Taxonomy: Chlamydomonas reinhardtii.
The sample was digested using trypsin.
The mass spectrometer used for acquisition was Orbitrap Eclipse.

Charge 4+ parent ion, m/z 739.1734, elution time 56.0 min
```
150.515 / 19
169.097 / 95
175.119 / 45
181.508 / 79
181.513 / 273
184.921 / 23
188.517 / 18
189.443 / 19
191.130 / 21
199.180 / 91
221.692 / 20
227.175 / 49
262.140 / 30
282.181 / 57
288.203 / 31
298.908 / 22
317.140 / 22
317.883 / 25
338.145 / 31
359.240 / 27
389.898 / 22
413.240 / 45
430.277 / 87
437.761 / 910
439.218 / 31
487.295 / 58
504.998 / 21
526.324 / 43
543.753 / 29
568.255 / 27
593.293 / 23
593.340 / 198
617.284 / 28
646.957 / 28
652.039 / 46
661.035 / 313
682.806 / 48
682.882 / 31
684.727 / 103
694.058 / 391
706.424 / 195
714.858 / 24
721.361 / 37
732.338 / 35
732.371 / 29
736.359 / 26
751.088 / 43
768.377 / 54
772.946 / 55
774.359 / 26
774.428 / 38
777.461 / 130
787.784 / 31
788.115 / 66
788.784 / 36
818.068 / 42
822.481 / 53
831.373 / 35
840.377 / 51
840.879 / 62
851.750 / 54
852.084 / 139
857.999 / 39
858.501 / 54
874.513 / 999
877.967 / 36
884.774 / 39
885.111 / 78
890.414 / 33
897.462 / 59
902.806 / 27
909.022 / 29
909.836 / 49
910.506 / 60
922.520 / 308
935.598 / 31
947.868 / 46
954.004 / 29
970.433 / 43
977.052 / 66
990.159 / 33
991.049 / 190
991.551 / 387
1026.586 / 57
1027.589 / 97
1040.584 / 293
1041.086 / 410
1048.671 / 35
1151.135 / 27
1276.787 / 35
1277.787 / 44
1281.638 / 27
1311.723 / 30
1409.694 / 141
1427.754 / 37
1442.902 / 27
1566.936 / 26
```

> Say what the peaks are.
874.513 (y8+), 437.761 (y8++), 1041.086 (b19++ iso1), 694.058 (b19+++), 991.551 (b18++ iso1), 661.035 (b18+++), 922.520 (b17++), 1040.584 (b19++), 593.340 (y5+), 706.424 (y6+), 991.049 (b18++), 777.461 (y7+), 169.097 (int(PA)), 199.180 (a2+), 430.277 (y4+), 788.115 (b22+++ iso1), 487.295 (y9++), 282.181 (int(PAL)), 772.946 (b14++), 858.501 (b16++ iso1), 822.481 (b15++), 909.836 (y25+++), 227.175 (b2+), 175.119 (y1+), 413.240 (b4+), 1277.787 (b12+ iso1), 526.324 (b5+), 857.999 (b16++), 1048.671 (b10+), 1276.787 (b12+), 338.145 (int(AEH)), 787.784 (b22+++), 288.203 (y2+), 935.598 (b9+), 359.240 (y3+)

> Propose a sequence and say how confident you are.
1. LLEGLKPALLLDMHVAEHVPALYAAIR | 0.99